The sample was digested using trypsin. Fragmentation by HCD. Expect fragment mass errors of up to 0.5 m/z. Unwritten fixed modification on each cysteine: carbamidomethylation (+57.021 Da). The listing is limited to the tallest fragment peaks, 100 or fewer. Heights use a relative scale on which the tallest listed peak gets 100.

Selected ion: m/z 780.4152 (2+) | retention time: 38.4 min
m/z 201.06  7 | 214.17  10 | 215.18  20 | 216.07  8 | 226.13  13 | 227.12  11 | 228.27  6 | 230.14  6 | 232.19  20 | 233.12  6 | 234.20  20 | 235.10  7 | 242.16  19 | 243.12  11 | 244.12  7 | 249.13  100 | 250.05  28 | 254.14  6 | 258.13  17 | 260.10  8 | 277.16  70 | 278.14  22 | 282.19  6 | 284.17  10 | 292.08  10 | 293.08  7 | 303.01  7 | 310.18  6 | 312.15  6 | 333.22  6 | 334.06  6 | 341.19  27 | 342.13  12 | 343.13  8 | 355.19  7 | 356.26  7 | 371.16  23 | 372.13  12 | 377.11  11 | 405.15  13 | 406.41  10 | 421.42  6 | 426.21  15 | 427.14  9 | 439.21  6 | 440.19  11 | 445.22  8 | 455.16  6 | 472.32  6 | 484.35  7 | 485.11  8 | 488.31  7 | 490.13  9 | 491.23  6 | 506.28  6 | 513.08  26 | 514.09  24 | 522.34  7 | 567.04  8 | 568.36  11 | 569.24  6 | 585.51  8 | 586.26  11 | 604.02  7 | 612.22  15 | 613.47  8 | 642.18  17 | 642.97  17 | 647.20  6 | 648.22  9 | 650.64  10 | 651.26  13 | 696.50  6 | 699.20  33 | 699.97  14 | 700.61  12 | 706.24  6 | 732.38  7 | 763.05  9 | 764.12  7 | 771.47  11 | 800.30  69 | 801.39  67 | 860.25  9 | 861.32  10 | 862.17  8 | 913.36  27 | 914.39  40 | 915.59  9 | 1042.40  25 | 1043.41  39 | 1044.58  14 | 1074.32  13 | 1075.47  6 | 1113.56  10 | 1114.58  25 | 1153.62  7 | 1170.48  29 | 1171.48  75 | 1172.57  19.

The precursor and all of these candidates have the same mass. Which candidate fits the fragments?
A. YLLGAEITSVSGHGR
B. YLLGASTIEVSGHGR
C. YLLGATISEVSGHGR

A
Matched b and y ions per candidate: 15 for A, 13 for B and 13 for C.

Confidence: almost certain, 99%
Peak identities:
a2: 249.13
b2: 277.16
y4: 426.21
a5: 490.13
y5: 513.08
y6: 612.22
b6: 647.20
y7: 699.20
a7: 732.38
p-H2O++: 771.47
y8: 800.30
b8: 861.32
y9: 913.36
y10: 1042.40
y11: 1113.56
y12: 1170.48